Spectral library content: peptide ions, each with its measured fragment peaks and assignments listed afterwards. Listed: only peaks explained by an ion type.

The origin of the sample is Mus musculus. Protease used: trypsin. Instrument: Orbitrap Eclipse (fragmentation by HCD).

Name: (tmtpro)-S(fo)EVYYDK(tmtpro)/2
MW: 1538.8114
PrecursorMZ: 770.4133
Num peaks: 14
305.215 600 tag ion
420.241 191 b1
451.320 999 y1
521.289 195 a2
549.284 642 b2
566.347 292 y2
620.358 351 a3
648.352 599 b3
729.411 256 y3
783.419 193 a4
811.415 501 b4
892.473 306 y4
974.479 197 b5
1089.504 293 b6
Probability: 90%

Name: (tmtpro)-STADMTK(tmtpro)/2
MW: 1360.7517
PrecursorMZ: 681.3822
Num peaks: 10
305.214 824 tag ion
392.246 462 b1
451.319 614 y1
493.293 168 b2
552.366 327 y2
679.356 999 b4
683.406 311 y3
798.433 149 y4
810.394 164 b5
911.440 166 b6
Probability: 99%

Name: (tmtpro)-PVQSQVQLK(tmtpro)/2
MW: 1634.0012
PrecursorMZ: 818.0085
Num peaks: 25
216.098 98 internal-QS
305.214 788 tag ion
443.225 110 internal-VQSQ
451.319 999 y1
473.340 552 a2
501.335 805 b2
564.403 565 y2
601.398 105 a3
629.394 754 b3
675.436 173 y3-17
692.462 505 y3
698.414 139 b4-18
716.426 442 b4
791.530 336 y4
809.496 117 parent-17^2+
826.473 191 b5-18
844.484 731 b5
915.559 123 a6
919.589 156 y5
943.551 615 b6
1006.621 369 y6
1043.615 132 a7
1071.609 507 b7
1134.678 205 y7
1184.696 301 b8
Probability: 99%